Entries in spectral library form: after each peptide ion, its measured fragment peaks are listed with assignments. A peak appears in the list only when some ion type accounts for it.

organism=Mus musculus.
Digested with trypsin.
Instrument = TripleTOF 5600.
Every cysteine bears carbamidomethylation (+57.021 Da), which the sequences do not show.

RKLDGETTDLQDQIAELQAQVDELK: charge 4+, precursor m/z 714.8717
(930.488, 100.00) [y8],
(907.449, 91.85) [b16 2+],
(802.423, 84.81) [y7],
(750.862, 76.66) [b13 2+],
(1372.679, 54.05) [b12],
(1172.617, 41.06) [y10],
(913.454, 40.99) [y8-NH3],
(731.390, 38.89) [y6],
(1016.491, 38.89) [b9],
(603.337, 38.53) [y5],
(1243.668, 38.53) [y11],
(508.755, 30.74) [b9 2+],
(629.320, 30.74) [b11 2+],
(1684.840, 30.74) [b15],
(504.267, 23.33) [y4],
(1043.565, 23.33) [y9],
(963.988, 22.96) [b17 2+],
(1354.679, 18.42) [b12-H2O],
(401.723, 15.55) [y7 2+],
(456.734, 15.55) [y8-H2O 2+],
(565.292, 15.55) [b10 2+]
Conf.: secure